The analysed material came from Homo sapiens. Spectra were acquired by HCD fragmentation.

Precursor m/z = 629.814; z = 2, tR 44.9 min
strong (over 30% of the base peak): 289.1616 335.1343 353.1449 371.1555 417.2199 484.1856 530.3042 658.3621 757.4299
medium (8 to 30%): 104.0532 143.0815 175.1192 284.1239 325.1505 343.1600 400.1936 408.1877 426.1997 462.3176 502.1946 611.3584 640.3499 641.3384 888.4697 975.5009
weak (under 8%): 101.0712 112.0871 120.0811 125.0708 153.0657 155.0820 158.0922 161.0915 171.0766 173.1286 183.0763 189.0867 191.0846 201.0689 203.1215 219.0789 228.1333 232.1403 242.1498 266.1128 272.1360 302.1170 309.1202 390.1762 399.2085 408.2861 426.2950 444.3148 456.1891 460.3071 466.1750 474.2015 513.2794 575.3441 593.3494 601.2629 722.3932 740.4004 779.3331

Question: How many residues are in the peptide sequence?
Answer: Residues: 12.

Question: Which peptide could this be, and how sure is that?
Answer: [-17.0265]-QATSMVQLQGGR
Confidence: 99%

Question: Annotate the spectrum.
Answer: 658.3621 y(6)+ | 757.4299 y(7)+ | 353.1449 b(4)-H2O+ | 530.3042 y(5)+ | 371.1555 b(4)+ | 289.1616 y(3)+ | 417.2199 y(4)+ | 484.1856 b(5)-H2O+ | 888.4697 y(8)+ | 641.3384 y(6)-NH3+ | 175.1192 y(1)+ | 502.1946 b(5)+ | 104.0532 immonium M | 284.1239 b(3)+ | 343.1600 a(4)+ | 400.1936 y(4)-NH3+ | 975.5009 y(9)+ | 171.0766 int(TS-H2O) | 228.1333 int(VQ) | 161.0915 int(TS-CO) | 601.2629 b(6)+ | 219.0789 int(SM) | 158.0922 y(1)-NH3+ | 232.1403 y(2)+ | 740.4004 y(7)-NH3+ | 272.1360 y(3)-NH3+ | 183.0763 b(2)+ | 266.1128 b(3)-H2O+ | 191.0846 int(SM-CO) | 399.2085 y(4)-H2O+ | 101.0712 immonium Q | 242.1498 int(QL) | 474.2015 a(5)+ | 513.2794 y(5)-NH3+ | 201.0689 int(SM-H2O) | 112.0871 immonium R-NH3 | 155.0820 a(2)+ | 189.0867 int(TS)